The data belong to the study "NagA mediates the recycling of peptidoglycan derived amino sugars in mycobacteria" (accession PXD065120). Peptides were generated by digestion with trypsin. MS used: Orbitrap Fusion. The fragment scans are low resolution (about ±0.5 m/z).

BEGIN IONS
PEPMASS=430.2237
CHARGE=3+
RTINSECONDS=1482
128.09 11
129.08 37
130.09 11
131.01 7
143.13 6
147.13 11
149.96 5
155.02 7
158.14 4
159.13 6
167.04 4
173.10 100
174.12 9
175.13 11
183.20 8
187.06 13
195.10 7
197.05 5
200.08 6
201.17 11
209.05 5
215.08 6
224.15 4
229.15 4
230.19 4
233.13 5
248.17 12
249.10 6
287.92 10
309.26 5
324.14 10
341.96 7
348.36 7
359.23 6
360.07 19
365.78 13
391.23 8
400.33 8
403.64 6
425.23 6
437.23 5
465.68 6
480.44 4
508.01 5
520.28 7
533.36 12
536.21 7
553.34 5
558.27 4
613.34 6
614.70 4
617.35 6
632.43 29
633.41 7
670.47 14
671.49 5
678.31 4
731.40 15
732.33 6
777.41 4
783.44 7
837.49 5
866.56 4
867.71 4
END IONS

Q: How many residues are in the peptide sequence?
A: It contains 12 residues.

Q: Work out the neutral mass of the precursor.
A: The expression (m/z − 1.00728) × 3 evaluates to 1287.649 Da.

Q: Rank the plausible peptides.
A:
#1 TVGTM[Oxidation]LGHEVTK (99%)

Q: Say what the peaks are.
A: [(173.10, "a2"), (129.08, "y1-H2O"), (670.47, "y6"), (248.17, "y2"), (147.13, "y1"), (201.17, "b2"), (183.20, "b2-H2O"), (783.44, "y7"), (613.34, "y5"), (359.23, "b4"), (671.49, "y6 M+1")]

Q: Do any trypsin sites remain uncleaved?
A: No, none.

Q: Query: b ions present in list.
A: b2 and b4.

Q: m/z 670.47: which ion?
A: The ion at m/z 670.47 is y6, corresponding to the last 6 residues (GHEVTK), charge 1+.